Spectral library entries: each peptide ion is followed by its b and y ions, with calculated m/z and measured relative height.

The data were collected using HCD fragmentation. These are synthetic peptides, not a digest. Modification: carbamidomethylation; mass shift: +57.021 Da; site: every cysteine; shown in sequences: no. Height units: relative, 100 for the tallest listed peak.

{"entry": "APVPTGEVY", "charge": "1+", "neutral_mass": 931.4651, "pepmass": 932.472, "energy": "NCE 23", "mz_values": [268.166,365.218,466.266,523.287,652.330,665.314,751.398,764.383,861.435], "intensity_values": [1,2,3,2,16,100,33,6,2], "assignment": ["b3","b4","b5","b6","b7","y6","b8","y7","y8"]}

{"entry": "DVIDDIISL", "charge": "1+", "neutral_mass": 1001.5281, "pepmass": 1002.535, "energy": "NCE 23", "mz_values": [215.103,328.187,332.218,443.214,558.241,671.325,784.409,788.440,871.441], "intensity_values": [3,7,1,8,54,100,36,2,15], "assignment": ["b2","b3","y3","b4","b5","b6","b7","y7","b8"]}

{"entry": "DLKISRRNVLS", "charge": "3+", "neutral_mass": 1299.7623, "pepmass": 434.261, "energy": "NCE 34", "mz_values": [106.050,219.134,229.118,357.213,416.243,472.785,492.291,536.833,541.825,593.375,598.367], "intensity_values": [11,2,3,2,7,51,2,100,4,6,7], "assignment": ["y1","y2","b2","b3","y7++","y8++","b8++","y9++","b9++","y10++","b10++"]}

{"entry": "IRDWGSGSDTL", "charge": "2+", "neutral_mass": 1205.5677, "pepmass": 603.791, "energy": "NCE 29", "mz_values": [132.102,233.150,270.192,348.177,385.219,386.690,430.206,487.720,538.244,571.299,579.262,628.320,636.284,715.352,772.374,859.406,974.433,1075.480,1093.491], "intensity_values": [27,49,8,4,9,3,3,20,59,20,2,22,4,26,23,32,100,38,4], "assignment": ["y1","y2","b2","y3","b3","b7++","b8++","b9++","b10++","b4","y6","b5","y7","b6","b7","b8","b9","b10","y10"]}

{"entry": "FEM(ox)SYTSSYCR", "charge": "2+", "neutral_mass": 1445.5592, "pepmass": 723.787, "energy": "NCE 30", "mz_values": [175.119,277.118,335.150,424.154,498.213,511.186,585.245,585.731,672.277,773.325,936.388,1023.420,1170.455], "intensity_values": [12,28,8,22,11,6,23,10,49,100,41,73,26], "assignment": ["y1","b2","y2","b3","y3","b4","y4","y9++","y5","y6","y7","y8","y9"]}

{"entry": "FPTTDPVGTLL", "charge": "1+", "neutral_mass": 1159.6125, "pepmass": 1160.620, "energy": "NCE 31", "mz_values": [245.128,245.186,346.176,447.224,562.251,599.376,659.304,714.403,758.372,815.393,916.441,1013.551,1029.525], "intensity_values": [15,5,10,9,90,100,5,8,44,13,21,10,20], "assignment": ["b2","y2","b3","b4","b5","y6","b6","y7","b7","b8","b9","y10","b10"]}

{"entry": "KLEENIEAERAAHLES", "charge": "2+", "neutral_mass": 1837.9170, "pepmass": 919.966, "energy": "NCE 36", "mz_values": [235.092,242.186,348.177,371.229,464.243,485.235,500.271,556.273,606.815,614.314,627.310,642.333,670.334,677.852,727.398,734.855,746.381,783.411,799.376,802.923,855.918,856.441,867.444,912.453,927.478,983.490,1056.521,1112.533,1212.622,1225.617,1283.659,1339.660,1354.696,1468.703], "intensity_values": [2,40,6,45,4,53,30,11,4,19,13,6,4,13,19,4,100,40,15,49,9,19,49,30,4,68,4,94,6,34,4,36,13,11], "assignment": ["y2","b2","y3","b3","b8++","y4","b4","y5","b10++","b5","y6","b11++","y12++","b12++","b6","y13++","b13++","y7","y14++","b14++","y15++","b7","b15++","y8","b8","y9","b9","y10","b10","y11","b11","y12","b12","y13"]}

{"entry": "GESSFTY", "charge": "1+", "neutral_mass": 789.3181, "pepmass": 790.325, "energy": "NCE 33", "mz_values": [182.081,187.071,274.103,283.129,361.135,430.197,508.204,609.251], "intensity_values": [31,100,41,97,19,13,7,15], "assignment": ["y1","b2","b3","y2","b4","y3","b5","b6"]}

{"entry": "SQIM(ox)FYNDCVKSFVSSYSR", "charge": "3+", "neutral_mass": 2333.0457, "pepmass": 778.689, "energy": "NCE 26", "mz_values": [175.119,216.098,262.151,329.182,425.214,476.217,512.246,530.775,580.309,599.278,623.286,660.324,698.347,717.838,774.859,786.349,818.860,845.415,856.391,929.925,932.447,1003.443,1059.985,1159.611,1274.518,1319.641,1434.668,1548.711], "intensity_values": [3,96,2,24,2,15,4,10,2,20,4,8,18,10,27,2,1,10,51,97,23,100,83,3,1,3,2,2], "assignment": ["y1","b2","y2","b3","y3","b4","y4","y9++","y10++","y5","b5","y11++","y6","y12++","y13++","b6","b13++","y7","y14++","y15++","y8","y16++","y17++","y10","b10","y11","y12","y13"]}

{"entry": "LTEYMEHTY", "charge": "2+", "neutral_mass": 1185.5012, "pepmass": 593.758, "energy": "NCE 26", "mz_values": [182.081,215.139,283.129,344.182,420.188,537.216,549.230,680.271,843.334,904.387,972.377,1073.424], "intensity_values": [35,44,7,7,13,7,17,22,46,6,100,46], "assignment": ["y1","b2","y2","b3","y3","y8++","y4","y5","y6","b7","y7","y8"]}

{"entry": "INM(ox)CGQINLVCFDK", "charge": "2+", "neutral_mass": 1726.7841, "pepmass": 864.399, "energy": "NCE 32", "mz_values": [147.113,228.134,262.140,375.170,409.208,535.200,569.239,592.222,668.307,720.280,750.836,781.391,807.857,833.364,895.434,947.407,1008.518,1060.491,1136.577,1159.560,1193.598,1353.629,1500.664], "intensity_values": [12,30,25,20,28,3,100,4,37,9,4,18,3,6,52,4,31,4,8,2,31,24,3], "assignment": ["y1","b2","y2","b3","y3","b4","y4","b5","y5","b6","y12++","y6","y13++","b7","y7","b8","y8","b9","y9","b10","y10","y11","y12"]}

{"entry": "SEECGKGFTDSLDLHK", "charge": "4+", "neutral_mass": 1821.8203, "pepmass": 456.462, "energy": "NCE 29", "mz_values": [147.113,199.132,217.082,256.645,284.172,313.187,356.703,374.650,397.256,414.217,439.898,448.184,464.740,493.242,498.708,506.155,512.283,536.256,556.222,566.785,579.270,599.738,625.367,630.833,659.344,712.399,739.359,748.293,803.880,827.426,895.361,928.473,1111.436,1132.563], "intensity_values": [19,8,70,7,29,12,30,2,29,11,6,2,9,11,3,3,100,14,9,11,3,3,30,2,22,31,12,3,1,23,10,7,3,2], "assignment": ["y1","y3++","b2","y4++","y2","y5++","y6++","b7++","y3","y7++","y12+++","b8++","y8++","y13+++","b9++","b4","y4","y14+++","b10++","y10++","y15+++","b11++","y5","y11++","y12++","y6","y13++","b7","y14++","y7","b8","y8","b10","y10"]}

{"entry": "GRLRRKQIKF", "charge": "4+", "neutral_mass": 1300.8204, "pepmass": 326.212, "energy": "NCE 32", "mz_values": [166.086,213.810,214.130,242.161,256.509,273.845,294.181,299.195,320.212,336.889,379.588,384.259,410.264,448.288,483.315,488.314,504.831], "intensity_values": [94,4,12,10,18,6,16,88,37,41,100,37,8,49,33,12,61], "assignment": ["y1","b5+++","b2","b4++","b6+++","y6+++","y2","b7+++","b5++","b8+++","b9+++","b6++","y6++","b7++","b4","y7++","b8++"]}

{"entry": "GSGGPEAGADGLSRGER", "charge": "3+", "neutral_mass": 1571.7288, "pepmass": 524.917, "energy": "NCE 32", "mz_values": [145.061,175.119,202.082,259.104,361.183,387.714,445.228,480.746,509.257,544.776,609.297,657.823,686.334,714.845,774.422], "intensity_values": [9,7,2,12,2,39,5,8,100,100,44,84,25,51,6], "assignment": ["b2","y1","b3","b4","y3","y7++","y8++","y9++","y10++","y11++","y12++","y13++","y14++","y15++","y7"]}